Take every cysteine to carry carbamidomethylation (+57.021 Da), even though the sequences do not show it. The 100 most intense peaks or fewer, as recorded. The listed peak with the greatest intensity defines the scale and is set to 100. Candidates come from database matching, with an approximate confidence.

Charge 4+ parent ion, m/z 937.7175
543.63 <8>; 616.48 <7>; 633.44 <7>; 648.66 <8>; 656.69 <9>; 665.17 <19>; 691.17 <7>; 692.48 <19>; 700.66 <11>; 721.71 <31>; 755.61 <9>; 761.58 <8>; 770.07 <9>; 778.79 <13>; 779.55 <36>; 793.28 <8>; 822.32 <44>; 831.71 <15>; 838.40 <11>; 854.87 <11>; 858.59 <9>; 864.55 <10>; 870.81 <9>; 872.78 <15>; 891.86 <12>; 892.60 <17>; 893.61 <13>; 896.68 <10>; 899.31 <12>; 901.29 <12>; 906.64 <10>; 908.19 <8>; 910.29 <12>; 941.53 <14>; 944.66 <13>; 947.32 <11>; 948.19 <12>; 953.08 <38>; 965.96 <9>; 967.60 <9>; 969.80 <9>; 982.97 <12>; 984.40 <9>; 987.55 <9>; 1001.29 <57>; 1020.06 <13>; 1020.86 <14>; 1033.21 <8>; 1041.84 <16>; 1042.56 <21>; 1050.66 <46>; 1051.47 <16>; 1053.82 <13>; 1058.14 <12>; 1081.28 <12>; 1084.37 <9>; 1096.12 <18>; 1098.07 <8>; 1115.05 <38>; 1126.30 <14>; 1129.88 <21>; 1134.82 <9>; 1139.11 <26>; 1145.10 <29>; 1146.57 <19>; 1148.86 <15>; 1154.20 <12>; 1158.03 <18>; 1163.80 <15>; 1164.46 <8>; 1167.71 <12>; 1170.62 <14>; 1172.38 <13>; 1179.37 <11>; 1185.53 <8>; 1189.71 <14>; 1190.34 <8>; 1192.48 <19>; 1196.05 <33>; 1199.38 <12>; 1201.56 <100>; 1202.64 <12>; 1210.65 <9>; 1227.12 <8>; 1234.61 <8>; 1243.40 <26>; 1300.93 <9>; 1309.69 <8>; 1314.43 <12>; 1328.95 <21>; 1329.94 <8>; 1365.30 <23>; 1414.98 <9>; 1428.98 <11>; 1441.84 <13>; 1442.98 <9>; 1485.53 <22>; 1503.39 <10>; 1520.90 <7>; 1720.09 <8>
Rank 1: FAQLLEEIKQQLNSTADAVQEQDQQLSNNFGLQ (99%)
Modifications: none | Formula: C161H255N45O58 | Theoretical neutral mass: 3746.8388 Da | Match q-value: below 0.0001 | Source protein: Type VII secretion system extracellular protein A (esxA, P0C046) | Protein's organism: Staphylococcus aureus
Peaks accounted for:
| m/z | ion |
|---|---|
| 692.48 | y6+ |
| 779.55 | y7+ +S |
| 892.60 | y8+ +L |
| 1148.86 | y10+ +QQ |
| 1520.90 | y13+ +EQD |
| 831.71 | b7+ |
| 944.66 | b8+ +I |
| 1328.95 | b11+ +KQQ |
| 665.17 | b11++ |
| 1441.84 | b12+ +L |
| 721.71 | b12++ |
| 778.79 | b13++ +N |
| 822.32 | b14++ +S |
| 872.78 | b15++ +T |
| 908.19 | b16++ +A |
| 965.96 | b17++ +D |
| 1001.29 | b18++ +A |
| 1050.66 | b19++ +V |
| 1115.05 | b20++ +Q |
| 1179.37 | b21++ +E |
| 1243.40 | b22++ +Q |
| 1428.98 | b25++ +DQQ |
| 1485.53 | b26++ +L |
| 1300.93 | b23++ or a11+ |
| 1329.94 | b11+ iso1 |
| 1442.98 | b12+ iso1 |

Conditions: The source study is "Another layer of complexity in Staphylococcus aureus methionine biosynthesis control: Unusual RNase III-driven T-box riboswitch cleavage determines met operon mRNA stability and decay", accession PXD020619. Sample species: Staphylococcus aureus subsp. aureus str. Newman. Experimental condition: strain: Newman; material: cells; medium: chemically defined medium without methionine; treatment: methionine addition after methionine deprivation; dose: 10 mM methionine; time: 240 min after methionine addition; method: Orbitrap Elite, label-free. enzyme=trypsin. Spectra were acquired by CID fragmentation. Fragments were measured at unit resolution, so match them within 0.5 m/z.